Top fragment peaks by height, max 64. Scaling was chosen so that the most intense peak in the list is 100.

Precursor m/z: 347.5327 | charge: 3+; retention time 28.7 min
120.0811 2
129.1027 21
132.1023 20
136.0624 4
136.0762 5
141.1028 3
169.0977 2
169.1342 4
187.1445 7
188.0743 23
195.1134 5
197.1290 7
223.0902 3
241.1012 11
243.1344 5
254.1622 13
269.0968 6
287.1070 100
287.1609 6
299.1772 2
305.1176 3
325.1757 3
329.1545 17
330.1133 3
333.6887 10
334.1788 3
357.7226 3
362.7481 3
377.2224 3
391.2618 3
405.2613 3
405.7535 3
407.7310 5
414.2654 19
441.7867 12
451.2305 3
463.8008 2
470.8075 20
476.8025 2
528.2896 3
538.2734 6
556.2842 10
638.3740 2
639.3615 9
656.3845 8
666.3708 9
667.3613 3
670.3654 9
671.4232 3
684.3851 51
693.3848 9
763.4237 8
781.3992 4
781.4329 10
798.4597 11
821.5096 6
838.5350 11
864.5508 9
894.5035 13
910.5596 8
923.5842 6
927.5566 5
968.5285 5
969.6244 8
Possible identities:
- KPRQSSPQL (prob. 0.98)
Precursor mass error: -1.1 ppm
Intensity explained: 23%
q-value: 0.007
Organism: Homo sapiens
Residues the ladder does not order: K1-S5
Matched peaks:
m/z 132.1023: y1
m/z 243.1344: y2-17
m/z 299.1772: b5(2+)
m/z 333.6887: b6-18(2+)
m/z 334.1788: b6-17(2+)
m/z 556.2842: int. PRQSS
m/z 656.3845: a6
m/z 666.3708: b6-18
m/z 667.3613: b6-17
m/z 684.3851: b6
m/z 763.4237: b7-18
m/z 781.4329: b7

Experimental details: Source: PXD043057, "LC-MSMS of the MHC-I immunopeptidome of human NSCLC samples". Taxon: Homo sapiens. Sample conditions: material: lung tumor tissue; clinical group: non-small cell lung carcinoma; extract: MHC class I immunoprecipitation (W6/32), eluted peptides. No enzymatic digestion preceded the measurement of these peptides. Acquired on orbitrap.